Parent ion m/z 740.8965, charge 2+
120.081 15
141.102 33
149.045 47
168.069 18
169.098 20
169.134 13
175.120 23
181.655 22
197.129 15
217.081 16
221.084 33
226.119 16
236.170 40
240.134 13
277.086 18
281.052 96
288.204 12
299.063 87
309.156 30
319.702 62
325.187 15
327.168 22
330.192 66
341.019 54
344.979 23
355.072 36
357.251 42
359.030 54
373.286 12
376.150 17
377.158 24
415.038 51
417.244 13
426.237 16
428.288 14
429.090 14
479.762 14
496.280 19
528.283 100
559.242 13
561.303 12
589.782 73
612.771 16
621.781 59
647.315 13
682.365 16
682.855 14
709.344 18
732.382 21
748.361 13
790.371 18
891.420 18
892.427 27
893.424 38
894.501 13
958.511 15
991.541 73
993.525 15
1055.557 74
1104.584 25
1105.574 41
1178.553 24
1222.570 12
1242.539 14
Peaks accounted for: 169.134: a2, 175.120: y1, 197.129: b2, 325.187: b4, 426.237: b5, 479.762: y8^2+, 496.280: y9-CH4SO^2+, 528.283: y9^2+, 647.315: y5, 682.365: y13-H2O^2+, 682.855: y13-NH3^2+, 732.382: parent-NH3^2+, 748.361: y6, 894.501: y8-CH4SO, 958.511: y8, 1055.557: y9
Rank 1: VPAGTPPITPEM[+15.9949]VR (prob. 99%)
Mods: oxidation on M12; Precursor error: +2.0 ppm; Backbone bonds with an ion: 7 of 13; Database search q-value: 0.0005; From protein: Putative antitoxin VapB38 (vapB38, P9WJ25); Position in protein: 54-67; Protein's organism: Mycobacterium tuberculosis; Neutral mass: 1479.778 Da

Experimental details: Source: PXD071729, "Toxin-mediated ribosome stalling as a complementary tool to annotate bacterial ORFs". Species sampled: Mycobacterium tuberculosis H37Rv. Proteins were digested with trypsin. The instrument was Orbitrap Eclipse.